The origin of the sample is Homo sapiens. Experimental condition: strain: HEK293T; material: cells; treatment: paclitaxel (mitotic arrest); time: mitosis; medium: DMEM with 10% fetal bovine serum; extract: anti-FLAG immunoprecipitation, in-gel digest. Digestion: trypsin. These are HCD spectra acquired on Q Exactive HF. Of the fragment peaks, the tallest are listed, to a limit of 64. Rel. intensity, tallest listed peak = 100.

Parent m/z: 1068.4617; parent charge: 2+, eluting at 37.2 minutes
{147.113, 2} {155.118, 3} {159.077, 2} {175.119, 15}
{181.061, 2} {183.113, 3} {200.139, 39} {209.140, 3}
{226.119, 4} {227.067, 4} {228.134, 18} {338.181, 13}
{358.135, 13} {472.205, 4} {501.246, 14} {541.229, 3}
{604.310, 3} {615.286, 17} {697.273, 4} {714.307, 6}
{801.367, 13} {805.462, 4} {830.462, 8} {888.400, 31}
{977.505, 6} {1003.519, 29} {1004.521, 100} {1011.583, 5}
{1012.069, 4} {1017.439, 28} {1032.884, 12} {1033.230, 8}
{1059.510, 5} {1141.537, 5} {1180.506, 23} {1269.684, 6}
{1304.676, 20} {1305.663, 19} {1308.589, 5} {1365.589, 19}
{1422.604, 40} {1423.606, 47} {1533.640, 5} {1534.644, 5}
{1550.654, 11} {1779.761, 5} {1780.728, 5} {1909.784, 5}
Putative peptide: (+57.02)-GLEDNQGGQYESWNYYR (prob. 0.60)
Observed mass: 2134.909 Da
Fragment matches: 175.119: y1, 200.139: a2, 228.134: b2, 338.181: y2, 358.135: int DNQ, 472.205: b4, 501.246: y3, 615.286: y4, 697.273: b6-NH3, 714.307: b6, 801.367: y5, 888.400: y6, 1017.439: y7, 1180.506: y8, 1365.589: y10, 1422.604: y11, 1423.606: y11 M+1, 1533.640: y12-NH3, 1534.644: y12-NH3 M+1, 1550.654: y12, 1779.761: y14, 1780.728: b15-H2O